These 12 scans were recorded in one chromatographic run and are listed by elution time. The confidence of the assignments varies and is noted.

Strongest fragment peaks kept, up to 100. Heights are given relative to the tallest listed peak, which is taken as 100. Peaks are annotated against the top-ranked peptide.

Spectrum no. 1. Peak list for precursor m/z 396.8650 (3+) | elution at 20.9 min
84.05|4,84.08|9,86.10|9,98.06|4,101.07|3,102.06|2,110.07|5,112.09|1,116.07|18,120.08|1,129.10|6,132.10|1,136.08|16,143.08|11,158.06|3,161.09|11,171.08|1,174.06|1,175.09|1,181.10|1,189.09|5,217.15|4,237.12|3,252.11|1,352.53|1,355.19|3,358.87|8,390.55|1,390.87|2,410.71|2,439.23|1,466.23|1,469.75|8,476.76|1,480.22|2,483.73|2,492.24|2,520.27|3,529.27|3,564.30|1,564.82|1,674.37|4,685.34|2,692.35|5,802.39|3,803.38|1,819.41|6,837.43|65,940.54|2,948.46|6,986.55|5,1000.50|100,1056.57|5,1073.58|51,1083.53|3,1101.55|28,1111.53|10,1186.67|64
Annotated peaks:
- 439.23: y3 +TRY
- 355.19: y5++ +NR
- 837.43: y6 +Q
- 1000.50: y7 +Y
- 1101.55: y8 +T
- 189.09: b2 +ST
- 692.35: y5-NH3
- 410.71: y6-NH3++
- 492.24: y7-NH3++
- 1083.53: y8-H2O
- 171.08: b2-H2O
- 161.09: a2
- 84.05: immonium Q-NH3
- 101.07: immonium Q
- 112.09: immonium R-NH3
- 136.08: immonium Y
Suggested sequence: STYQNRTRY (high)
Formula: C50H77N17O17
Calculated mass: 1187.5683 Da
Protein match: Protein phosphatase Slingshot homolog 2 (SSH2, Q76I76)
Location: 98-106

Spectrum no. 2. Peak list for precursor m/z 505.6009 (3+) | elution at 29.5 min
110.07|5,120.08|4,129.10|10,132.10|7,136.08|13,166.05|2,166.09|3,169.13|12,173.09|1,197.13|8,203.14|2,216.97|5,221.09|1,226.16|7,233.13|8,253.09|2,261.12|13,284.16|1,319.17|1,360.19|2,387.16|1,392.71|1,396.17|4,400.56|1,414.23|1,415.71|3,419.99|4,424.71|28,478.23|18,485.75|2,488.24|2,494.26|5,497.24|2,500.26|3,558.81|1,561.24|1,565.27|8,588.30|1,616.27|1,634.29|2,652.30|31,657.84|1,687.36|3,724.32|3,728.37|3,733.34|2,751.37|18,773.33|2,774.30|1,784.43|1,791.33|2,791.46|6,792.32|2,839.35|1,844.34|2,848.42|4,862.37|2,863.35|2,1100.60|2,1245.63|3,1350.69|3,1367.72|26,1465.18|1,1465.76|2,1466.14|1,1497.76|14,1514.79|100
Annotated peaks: none
Suggested sequence: none found
Several fragments fit a peptide of similar m/z: YPVSSPKSM[Oxidation] [z=2] - y1 166.05, y2 253.09, b2 261.12, b3 360.19, y4 478.23, y5 565.27, y6 652.30, y7 751.37, y8 848.42

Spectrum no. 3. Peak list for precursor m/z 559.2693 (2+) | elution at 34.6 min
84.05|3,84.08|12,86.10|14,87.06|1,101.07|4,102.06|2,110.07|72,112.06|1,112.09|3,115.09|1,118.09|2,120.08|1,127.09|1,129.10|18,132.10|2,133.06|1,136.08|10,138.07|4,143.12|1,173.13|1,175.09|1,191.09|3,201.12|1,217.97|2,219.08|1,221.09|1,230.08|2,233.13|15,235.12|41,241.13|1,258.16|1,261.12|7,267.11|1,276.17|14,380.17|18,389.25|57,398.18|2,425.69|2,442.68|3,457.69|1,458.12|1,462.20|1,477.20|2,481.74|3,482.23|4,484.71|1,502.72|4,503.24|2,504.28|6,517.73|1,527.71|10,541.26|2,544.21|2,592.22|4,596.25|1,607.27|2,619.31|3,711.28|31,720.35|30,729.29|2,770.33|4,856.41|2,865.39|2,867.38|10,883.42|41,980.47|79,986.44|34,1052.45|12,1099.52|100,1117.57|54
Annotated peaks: none
Suggested sequence: unknown

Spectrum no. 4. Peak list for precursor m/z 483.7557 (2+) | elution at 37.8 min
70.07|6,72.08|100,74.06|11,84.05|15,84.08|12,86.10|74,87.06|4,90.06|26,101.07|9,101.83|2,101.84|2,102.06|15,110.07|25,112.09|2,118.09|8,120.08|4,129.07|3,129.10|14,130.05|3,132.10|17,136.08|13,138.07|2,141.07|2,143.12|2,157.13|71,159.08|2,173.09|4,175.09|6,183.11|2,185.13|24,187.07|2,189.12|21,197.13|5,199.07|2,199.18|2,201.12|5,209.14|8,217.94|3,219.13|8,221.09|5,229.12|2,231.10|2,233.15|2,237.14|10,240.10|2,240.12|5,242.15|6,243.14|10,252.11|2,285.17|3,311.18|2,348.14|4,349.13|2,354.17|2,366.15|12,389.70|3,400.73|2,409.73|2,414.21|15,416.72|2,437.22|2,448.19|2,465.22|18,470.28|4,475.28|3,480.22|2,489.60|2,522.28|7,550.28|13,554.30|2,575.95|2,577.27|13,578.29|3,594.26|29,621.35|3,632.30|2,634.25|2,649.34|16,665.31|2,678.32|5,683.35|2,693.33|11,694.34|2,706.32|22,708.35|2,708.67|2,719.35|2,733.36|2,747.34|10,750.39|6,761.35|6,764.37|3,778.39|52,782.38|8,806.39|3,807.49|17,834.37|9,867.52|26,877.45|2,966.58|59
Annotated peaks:
- 90.06: y1 +A
- 189.12: y2 +V
- 554.30: y5 +HVE
- 782.38: y7 +NN
- 185.13: b2 +AL
- 550.28: b5 +NNH
- 649.34: b6 +V
- 778.39: b7 +E
- 389.70: b7++
- 877.45: b8 +V
- 764.37: y7-H2O
- 157.13: a2
- 522.28: a5
- 621.35: a6
- 750.39: a7
- 201.12: internal-VE-CO
- 209.14: internal-HV-CO
- 229.12: internal-VE
- 237.14: internal-HV
- 252.11: internal-NH
- 465.22: internal-NNHV
- 480.22: internal-NHVE
- 72.08: immonium V
- 84.05: immonium E-H2O
- 86.10: immonium L/I
- 87.06: immonium N
- 102.06: immonium E
- 110.07: immonium H
Suggested sequence: ALNNHVEVA (high)
Formula: C41H67N13O14
Calculated mass: 965.4930 Da
Protein match: E3 ubiquitin-protein ligase MIB1 (MIB1, Q86YT6)
Location: 640-648

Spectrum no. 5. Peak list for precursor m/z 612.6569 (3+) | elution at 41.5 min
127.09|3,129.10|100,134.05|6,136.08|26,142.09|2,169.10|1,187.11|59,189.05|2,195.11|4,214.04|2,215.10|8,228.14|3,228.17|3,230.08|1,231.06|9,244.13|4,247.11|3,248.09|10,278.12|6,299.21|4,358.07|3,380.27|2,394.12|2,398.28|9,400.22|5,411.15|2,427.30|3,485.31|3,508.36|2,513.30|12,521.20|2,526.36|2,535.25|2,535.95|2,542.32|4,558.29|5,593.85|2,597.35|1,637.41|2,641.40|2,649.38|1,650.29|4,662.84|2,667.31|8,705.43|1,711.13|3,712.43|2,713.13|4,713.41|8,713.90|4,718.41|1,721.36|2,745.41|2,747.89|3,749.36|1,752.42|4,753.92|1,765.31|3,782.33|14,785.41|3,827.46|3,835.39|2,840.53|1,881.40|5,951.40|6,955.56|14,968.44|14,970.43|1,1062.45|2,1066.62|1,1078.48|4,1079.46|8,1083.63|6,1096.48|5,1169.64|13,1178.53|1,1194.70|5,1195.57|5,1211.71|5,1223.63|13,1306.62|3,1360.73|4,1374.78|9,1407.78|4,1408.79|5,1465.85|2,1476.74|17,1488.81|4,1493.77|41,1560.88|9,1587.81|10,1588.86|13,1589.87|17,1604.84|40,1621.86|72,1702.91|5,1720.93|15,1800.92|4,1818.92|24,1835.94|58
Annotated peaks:
- 134.05: y1 +D
- 248.09: y2 +N
- 411.15: y3 +Y
- 667.31: y5 +KQ
- 782.33: y6 +D
- 881.40: y7 +V
- 968.44: y8 +S
- 1096.48: y9 +Q
- 1195.57: y10 +V
- 1493.77: y13 +GIK
- 1621.86: y14 +K
- 1720.93: y15 +V
- 215.10: b2 +DV
- 400.22: b4 +KG
- 513.30: b5 +I
- 641.40: b6 +K
- 955.56: b9 +VQS
- 1169.64: b11 +VD
- 649.38: b12++ +K
- 713.41: b13++ +Q
- 1588.86: b14 +Y
- 1702.91: b15 +N
- 230.08: y2-H2O
- 231.06: y2-NH3
- 394.12: y3-NH3
- 521.20: y4-H2O
- 650.29: y5-NH3
- 765.31: y6-NH3
- 951.40: y8-NH3
- 1078.48: y9-H2O
- 1079.46: y9-NH3
- 1178.53: y10-NH3
- 1306.62: y11-NH3
- 1476.74: y13-NH3
- 1604.84: y14-NH3
- 1407.78: b13-H2O
- 1408.79: b13-NH3
- 187.11: a2
- 485.31: a5
- 1560.88: a14
- 228.14: internal-VQ
- 228.17: internal-VK
- 244.13: internal-DK
- 278.12: internal-YN
- 299.21: internal-KGI
- 398.28: internal-VKGI
- 427.30: internal-KGIK
- 535.25: internal-DKQY
- 136.08: immonium Y
- 1589.87: b14 isotope
Suggested sequence: DVKGIKVQSVDKQYND (very high)
Formula: C79H130N22O28
Calculated mass: 1834.9425 Da
Protein match: Laminin subunit alpha-4 (LAMA4, Q16363)
Location: 1294-1309

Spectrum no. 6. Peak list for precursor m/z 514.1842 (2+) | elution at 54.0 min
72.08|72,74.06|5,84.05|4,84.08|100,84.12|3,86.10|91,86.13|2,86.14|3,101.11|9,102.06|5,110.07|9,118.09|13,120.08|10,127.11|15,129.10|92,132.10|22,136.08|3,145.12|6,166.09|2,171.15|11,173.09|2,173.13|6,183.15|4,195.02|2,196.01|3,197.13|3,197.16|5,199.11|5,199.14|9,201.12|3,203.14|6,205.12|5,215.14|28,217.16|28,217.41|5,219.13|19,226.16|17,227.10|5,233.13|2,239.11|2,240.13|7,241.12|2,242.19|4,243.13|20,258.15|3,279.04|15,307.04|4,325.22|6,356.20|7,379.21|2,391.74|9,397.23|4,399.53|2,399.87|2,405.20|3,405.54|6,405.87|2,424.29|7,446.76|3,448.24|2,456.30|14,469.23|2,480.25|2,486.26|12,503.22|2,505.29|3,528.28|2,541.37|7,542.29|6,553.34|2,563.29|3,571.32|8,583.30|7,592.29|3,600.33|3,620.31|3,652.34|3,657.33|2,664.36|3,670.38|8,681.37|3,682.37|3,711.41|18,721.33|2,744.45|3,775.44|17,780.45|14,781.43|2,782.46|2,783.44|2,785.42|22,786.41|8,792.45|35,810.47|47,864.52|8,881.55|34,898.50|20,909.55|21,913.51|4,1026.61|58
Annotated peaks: none
Suggested sequence: no confident match

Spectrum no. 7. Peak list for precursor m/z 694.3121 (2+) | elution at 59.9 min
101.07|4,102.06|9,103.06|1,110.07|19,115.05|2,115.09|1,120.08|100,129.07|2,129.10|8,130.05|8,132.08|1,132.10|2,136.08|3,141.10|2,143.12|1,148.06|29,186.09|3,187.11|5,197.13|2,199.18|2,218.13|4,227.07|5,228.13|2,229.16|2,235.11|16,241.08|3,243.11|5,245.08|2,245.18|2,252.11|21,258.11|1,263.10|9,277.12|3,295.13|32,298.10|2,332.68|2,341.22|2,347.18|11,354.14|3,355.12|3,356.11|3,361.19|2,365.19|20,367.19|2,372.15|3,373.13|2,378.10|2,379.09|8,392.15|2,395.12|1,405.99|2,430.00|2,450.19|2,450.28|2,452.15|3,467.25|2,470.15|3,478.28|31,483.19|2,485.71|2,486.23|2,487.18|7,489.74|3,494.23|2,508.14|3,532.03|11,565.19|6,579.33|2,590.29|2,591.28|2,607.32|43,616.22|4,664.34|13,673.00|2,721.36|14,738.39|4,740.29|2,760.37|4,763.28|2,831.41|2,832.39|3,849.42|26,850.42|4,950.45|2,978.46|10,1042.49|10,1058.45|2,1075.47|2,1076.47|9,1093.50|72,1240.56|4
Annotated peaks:
- 148.06: y1 +E
- 295.13: y2 +F
- 252.11: b2 +HN
- 365.19: b3 +L
- 478.28: b4 +L
- 607.32: b5 +E
- 664.34: b6 +G
- 332.68: b6++
- 721.36: b7 +G
- 361.19: b7++
- 849.42: b8 +Q
- 978.46: b9 +E
- 489.74: b9++
- 1093.50: b10 +D
- 1240.56: b11 +F
- 130.05: y1-H2O
- 277.12: y2-H2O
- 392.15: y3-H2O
- 347.18: b3-H2O
- 590.29: b5-NH3
- 831.41: b8-H2O
- 832.39: b8-NH3
- 1075.47: b10-H2O
- 1076.47: b10-NH3
- 450.28: a4
- 579.33: a5
- 115.05: internal-GG
- 186.09: internal-GQ
- 227.07: internal-ED-H2O
- 228.13: internal-NL
- 235.11: internal-DF-CO
- 243.11: internal-GGQ
- 245.08: internal-ED
- 258.11: internal-QE
- 263.10: internal-DF
- 341.22: internal-NLL
- 372.15: internal-EGGQ
- 101.07: immonium Q
- 102.06: immonium E
- 110.07: immonium H
- 120.08: immonium F
Suggested sequence: HNLLEGGQEDFE (very high)
Formula: C59H86N16O23
Calculated mass: 1386.6052 Da
Protein match: Keratin, type I cytoskeletal 9 (KRT9, P35527)
Location: 455-466

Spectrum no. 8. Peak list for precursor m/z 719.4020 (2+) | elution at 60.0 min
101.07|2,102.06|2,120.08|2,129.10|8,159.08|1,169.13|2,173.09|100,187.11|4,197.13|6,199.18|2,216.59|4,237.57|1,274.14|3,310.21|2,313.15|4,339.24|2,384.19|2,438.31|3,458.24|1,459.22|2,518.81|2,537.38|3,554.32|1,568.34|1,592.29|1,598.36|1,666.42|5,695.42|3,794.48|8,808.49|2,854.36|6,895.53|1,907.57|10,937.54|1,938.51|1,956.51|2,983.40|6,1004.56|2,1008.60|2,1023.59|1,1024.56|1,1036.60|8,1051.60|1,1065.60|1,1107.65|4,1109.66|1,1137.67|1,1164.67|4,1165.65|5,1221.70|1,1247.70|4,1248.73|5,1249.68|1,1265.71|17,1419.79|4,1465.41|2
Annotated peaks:
- 173.09: y2 +PG
- 274.14: y3 +T
- 197.13: b2 +VP
- 310.21: b3 +I
- 438.31: b4 +K
- 537.38: b5 +V
- 666.42: b6 +E
- 794.48: b7 +Q
- 907.57: b8 +I
- 1036.60: b9 +E
- 518.81: b9++
- 1107.65: b10 +A
- 554.32: b10++
- 1164.67: b11 +G
- 1265.71: b12 +T
- 313.15: y4-H2O
- 384.19: y5-H2O
- 1247.70: b12-H2O
- 169.13: a2
- 159.08: internal-GT
- 339.24: internal-PIK
- 101.07: immonium Q
- 102.06: immonium E
Suggested sequence: VPIKVEQIEAGTPG (very high)
Formula: C64H108N16O21
Calculated mass: 1436.7875 Da
Protein match: Thioredoxin reductase 1, cytoplasmic (TXNRD1, Q16881)
Location: 402-415

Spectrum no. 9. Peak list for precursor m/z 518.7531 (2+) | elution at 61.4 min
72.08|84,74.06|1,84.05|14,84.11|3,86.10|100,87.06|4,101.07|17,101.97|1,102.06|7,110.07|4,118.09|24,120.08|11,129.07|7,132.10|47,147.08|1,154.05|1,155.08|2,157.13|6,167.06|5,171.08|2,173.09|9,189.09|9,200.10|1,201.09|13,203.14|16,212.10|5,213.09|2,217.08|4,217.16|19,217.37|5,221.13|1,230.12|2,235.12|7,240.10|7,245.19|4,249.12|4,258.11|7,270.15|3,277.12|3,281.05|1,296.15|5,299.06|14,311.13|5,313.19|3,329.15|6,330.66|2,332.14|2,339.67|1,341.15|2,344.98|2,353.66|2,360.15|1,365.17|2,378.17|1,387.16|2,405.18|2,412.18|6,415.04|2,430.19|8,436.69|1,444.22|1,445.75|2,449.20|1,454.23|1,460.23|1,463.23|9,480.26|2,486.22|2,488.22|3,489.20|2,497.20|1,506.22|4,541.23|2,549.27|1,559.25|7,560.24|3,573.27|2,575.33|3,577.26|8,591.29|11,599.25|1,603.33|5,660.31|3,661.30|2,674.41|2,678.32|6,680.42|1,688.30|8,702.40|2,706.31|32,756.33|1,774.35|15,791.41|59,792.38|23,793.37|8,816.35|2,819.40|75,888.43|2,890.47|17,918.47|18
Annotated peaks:
- 132.10: y1 +I
- 203.14: y2 +A
- 201.09: b2 +AE
- 329.15: b3 +Q
- 430.19: b4 +T
- 577.26: b5 +F
- 706.31: b6 +E
- 313.19: y3-H2O
- 819.40: y7-NH3
- 311.13: b3-H2O
- 412.18: b4-H2O
- 559.25: b5-H2O
- 560.24: b5-NH3
- 688.30: b6-H2O
- 816.35: b7-H2O
- 173.09: a2
- 549.27: a5
- 200.10: internal-QA
- 212.10: internal-QT-H2O
- 221.13: internal-TF-CO
- 230.12: internal-QT
- 240.10: internal-EQ-H2O
- 249.12: internal-TF
- 258.11: internal-EQ
- 277.12: internal-FE
- 360.15: internal-TFE-H2O
- 378.17: internal-TFE
- 387.16: internal-FEQ-H2O
- 405.18: internal-FEQ
- 506.22: internal-EQTF
- 74.06: immonium T
- 84.05: immonium E-H2O
- 86.10: immonium L/I
- 101.07: immonium Q
- 102.06: immonium E
- 120.08: immonium F
Suggested sequence: AEQTFEQAI (very high)
Formula: C45H69N11O17
Calculated mass: 1035.4873 Da
Protein match: M-phase inducer phosphatase 2 (CDC25B, P30305)
Location: 124-132

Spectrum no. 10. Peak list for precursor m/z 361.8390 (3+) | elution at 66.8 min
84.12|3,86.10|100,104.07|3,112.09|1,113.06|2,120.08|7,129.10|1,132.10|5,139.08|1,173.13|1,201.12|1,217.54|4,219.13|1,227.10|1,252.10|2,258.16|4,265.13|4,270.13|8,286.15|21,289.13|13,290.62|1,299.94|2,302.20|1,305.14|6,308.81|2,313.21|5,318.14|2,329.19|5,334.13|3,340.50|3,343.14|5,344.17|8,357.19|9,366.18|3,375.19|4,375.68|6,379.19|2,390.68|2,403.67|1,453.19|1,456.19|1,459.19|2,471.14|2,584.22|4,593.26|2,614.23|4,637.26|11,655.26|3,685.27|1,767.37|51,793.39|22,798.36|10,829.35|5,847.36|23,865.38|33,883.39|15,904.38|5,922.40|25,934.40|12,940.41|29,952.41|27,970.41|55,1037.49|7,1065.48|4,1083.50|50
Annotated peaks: none
Suggested sequence: no confident match

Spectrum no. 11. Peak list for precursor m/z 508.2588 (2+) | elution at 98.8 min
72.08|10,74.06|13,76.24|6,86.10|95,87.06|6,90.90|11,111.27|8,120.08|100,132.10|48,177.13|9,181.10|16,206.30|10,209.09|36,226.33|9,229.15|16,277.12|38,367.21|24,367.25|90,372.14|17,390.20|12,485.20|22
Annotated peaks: none
Suggested sequence: none found

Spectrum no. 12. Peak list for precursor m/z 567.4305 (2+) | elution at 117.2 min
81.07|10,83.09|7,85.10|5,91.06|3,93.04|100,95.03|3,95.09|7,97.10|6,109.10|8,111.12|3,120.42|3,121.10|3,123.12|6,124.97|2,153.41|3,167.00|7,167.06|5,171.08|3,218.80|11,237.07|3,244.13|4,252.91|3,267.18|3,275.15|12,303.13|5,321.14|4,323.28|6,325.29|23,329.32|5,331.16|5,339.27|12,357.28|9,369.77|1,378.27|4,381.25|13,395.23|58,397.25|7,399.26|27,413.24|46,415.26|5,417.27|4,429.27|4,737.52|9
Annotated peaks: none
Suggested sequence: no confident match

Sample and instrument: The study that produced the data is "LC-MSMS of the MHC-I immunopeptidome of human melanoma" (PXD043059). Species: Homo sapiens. Sample conditions: extract: MHC class I immunoprecipitated peptides. Digestion protocol: none (no protease). Mass spectrometer used: orbitrap.